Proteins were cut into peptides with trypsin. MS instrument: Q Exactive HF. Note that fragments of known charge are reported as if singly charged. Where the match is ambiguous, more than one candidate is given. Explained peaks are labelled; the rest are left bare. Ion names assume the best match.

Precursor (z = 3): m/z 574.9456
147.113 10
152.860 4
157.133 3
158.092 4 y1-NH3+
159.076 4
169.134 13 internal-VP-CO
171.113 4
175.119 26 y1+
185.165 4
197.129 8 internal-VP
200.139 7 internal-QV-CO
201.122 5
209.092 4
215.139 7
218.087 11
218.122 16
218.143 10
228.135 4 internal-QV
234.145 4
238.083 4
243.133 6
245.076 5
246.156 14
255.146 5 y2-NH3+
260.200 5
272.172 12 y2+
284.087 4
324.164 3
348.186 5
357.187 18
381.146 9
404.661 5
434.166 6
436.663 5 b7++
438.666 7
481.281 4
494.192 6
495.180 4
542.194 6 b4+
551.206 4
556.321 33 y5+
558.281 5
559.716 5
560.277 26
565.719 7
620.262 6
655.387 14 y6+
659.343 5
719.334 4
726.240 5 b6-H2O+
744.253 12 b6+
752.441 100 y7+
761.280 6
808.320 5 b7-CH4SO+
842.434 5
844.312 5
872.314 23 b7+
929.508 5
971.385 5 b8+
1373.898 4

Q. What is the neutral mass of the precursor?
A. Applying (m/z − 1.00728) × 3 yields 1721.815 Da.

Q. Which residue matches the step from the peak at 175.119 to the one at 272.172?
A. The residue matching the gap of 97.053 is proline (P), residue mass 97.053.

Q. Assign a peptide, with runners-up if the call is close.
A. M[Oxidation]QEHSDQVPVGNIPR (prob. 99%)

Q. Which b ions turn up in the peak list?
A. b4, b6, b7 and b8.

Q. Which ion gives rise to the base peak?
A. Identity of m/z 752.441: y7+ - the last 7 residues (PVGNIPR), charge 1+.

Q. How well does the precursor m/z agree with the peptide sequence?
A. The computed m/z is 574.9458; the error is therefore -0.3 ppm.

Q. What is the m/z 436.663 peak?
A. The signal at m/z 436.663 is annotated b7++: the first 7 residues (MQEHSDQ), charge 2+.